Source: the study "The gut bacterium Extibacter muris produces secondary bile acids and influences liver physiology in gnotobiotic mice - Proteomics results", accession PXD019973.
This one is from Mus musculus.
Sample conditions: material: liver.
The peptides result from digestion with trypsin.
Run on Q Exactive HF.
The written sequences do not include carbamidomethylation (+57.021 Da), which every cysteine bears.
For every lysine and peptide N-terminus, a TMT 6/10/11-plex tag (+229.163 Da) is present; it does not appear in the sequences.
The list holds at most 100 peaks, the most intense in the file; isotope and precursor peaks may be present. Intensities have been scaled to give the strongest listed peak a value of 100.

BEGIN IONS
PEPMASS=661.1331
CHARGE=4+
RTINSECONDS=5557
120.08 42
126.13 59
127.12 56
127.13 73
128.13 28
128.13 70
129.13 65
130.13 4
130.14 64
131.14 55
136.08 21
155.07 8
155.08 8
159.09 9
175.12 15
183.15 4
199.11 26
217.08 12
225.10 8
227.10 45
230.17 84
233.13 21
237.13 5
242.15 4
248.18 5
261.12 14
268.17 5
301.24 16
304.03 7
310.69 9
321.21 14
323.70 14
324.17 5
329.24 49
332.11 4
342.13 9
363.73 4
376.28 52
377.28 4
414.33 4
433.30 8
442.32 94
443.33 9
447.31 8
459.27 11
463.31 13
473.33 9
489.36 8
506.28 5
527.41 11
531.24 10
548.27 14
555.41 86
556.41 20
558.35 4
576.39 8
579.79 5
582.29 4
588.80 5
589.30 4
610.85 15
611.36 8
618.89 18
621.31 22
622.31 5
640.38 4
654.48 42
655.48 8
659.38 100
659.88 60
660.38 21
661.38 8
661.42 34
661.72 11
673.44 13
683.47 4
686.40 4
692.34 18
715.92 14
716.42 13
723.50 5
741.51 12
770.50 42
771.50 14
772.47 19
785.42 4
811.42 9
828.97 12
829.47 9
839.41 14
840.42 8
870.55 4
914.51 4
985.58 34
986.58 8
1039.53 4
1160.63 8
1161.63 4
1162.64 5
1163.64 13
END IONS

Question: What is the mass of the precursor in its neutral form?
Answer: 2640.503 Da; that is (m/z − 1.00728) times 4.

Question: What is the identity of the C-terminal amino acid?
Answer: Lysine [K].

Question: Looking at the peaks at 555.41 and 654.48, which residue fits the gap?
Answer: gap=99.07; residue=valine (V); residue mass=99.07

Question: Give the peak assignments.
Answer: {"126.13": "reporter ion", "127.12": "reporter ion", "127.13": "reporter ion", "128.13": "reporter ion", "128.13": "reporter ion", "129.13": "reporter ion", "130.13": "reporter ion", "130.14": "reporter ion", "131.14": "reporter ion", "136.08": "immonium Y", "199.11": "internal PE-28", "217.08": "internal SE", "227.10": "internal PE", "230.17": "whole tag", "233.13": "internal PY-28", "261.12": "internal PY", "301.24": "a1", "329.24": "b1", "332.11": "internal SED", "342.13": "internal EDP", "376.28": "y1", "377.28": "y1 M+1", "414.33": "a2", "442.32": "b2", "443.33": "b2 M+1", "463.31": "y2", "527.41": "a3", "548.27": "internal PYMR", "555.41": "b3", "556.41": "b3 M+1", "576.39": "y3", "610.85": "y8(2+)", "611.36": "y8(2+) M+1", "654.48": "b4", "655.48": "b4 M+1", "659.38": "y9(2+)", "659.88": "y9(2+) M+1", "660.38": "y9(2+) M+2", "673.44": "y4", "715.92": "y10(2+)", "716.42": "y10(2+) M+1", "723.50": "b5-18", "741.51": "b5", "770.50": "y5", "771.50": "y5 M+1", "828.97": "y12(2+)", "829.47": "y12(2+) M+1", "870.55": "b6", "985.58": "b7", "986.58": "b7 M+1"}

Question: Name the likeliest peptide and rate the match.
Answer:
* VLIVSEDPELPYMRPPLSK [0.99]

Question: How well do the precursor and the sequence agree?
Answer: Using the theoretical m/z of 661.1314, one obtains an error of +2.5 ppm.

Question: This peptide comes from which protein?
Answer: Apoptosis-inducing factor 1, mitochondrial (Aifm1, Q9Z0X1), residues 158 to 176.

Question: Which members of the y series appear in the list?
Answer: y1, y2, y3, y4, y5, y8, y9, y10 and y12.

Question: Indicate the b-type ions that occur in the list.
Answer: b1, b2, b3, b4, b5, b6 and b7.